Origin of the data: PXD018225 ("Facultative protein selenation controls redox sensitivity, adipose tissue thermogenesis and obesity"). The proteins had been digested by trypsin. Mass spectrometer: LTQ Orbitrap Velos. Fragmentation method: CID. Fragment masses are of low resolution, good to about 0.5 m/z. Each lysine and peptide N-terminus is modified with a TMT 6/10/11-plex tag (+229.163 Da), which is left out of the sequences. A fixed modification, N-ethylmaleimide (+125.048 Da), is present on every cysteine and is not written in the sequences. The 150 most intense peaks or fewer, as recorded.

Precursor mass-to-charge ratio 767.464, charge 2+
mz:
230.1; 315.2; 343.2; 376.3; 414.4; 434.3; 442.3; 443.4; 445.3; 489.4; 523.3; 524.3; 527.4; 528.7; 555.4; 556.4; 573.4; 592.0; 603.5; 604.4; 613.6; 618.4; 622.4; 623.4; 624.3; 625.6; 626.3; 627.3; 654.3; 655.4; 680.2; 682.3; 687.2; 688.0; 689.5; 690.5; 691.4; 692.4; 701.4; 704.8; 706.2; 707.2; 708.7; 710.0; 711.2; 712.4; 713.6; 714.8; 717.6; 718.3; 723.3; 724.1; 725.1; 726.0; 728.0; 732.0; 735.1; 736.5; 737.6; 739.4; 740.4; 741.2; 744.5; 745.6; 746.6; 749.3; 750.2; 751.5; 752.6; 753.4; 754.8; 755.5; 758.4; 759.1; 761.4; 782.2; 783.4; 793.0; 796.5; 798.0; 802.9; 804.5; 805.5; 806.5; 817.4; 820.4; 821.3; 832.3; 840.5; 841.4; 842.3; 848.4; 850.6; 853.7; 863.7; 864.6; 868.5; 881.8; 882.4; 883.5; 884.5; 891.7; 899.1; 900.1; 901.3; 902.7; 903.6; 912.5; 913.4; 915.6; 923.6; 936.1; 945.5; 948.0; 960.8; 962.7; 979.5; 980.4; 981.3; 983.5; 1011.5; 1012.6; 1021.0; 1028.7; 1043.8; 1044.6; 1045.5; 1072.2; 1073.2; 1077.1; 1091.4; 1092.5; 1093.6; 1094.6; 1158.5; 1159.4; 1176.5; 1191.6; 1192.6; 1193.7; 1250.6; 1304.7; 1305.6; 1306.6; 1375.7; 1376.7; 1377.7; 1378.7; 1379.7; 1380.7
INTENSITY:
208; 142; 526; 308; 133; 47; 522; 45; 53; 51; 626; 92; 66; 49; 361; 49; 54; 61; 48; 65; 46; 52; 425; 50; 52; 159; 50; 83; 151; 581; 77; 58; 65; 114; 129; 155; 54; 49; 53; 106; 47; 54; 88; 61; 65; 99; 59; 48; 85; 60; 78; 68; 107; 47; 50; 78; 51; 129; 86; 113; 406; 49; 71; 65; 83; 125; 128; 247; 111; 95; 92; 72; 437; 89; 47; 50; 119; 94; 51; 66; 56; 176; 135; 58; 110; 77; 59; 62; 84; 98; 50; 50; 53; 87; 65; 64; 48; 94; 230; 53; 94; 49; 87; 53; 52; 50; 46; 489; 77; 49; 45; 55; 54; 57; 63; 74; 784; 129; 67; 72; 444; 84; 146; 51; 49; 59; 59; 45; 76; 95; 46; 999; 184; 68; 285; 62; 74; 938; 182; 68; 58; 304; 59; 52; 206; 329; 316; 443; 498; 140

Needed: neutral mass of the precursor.
1532.913 Da, from (m/z − 1.00728) × 2.

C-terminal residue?
Residue: lysine (K).

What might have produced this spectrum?
LVLCEVFK
Confidence: confident

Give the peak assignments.
y1 (376.3); y2 (523.3); y3 (622.4); y4 (751.5); y5 (979.5); y6 (1092.5); y7 (1191.6); b1 (343.2); b2 (442.3); b3 (555.4); b4 (783.4); b5 (912.5); b6 (1011.5); b7 (1158.5); y3-H2O (604.4); a1 (315.2); a2 (414.4); a3 (527.4); a5 (884.5); p-H2O^2 (758.4); b2+i (443.4); y2+i (524.3); b3+i (556.4); y3+i (623.4); y4+i (752.6); b5+i (913.4); y5+i (980.4); b6+i (1012.6); y6+i (1093.6); b7+i (1159.4); y7+i (1192.6)

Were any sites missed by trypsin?
None.

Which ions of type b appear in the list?
b1, b2, b3, b4, b5, b6 and b7.

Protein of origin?
Glutamine synthetase (Glul, P15105), residues 96 to 103; the same sequence is also encoded elsewhere (other genes: 2).

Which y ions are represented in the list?
y1, y2, y3, y4, y5, y6 and y7.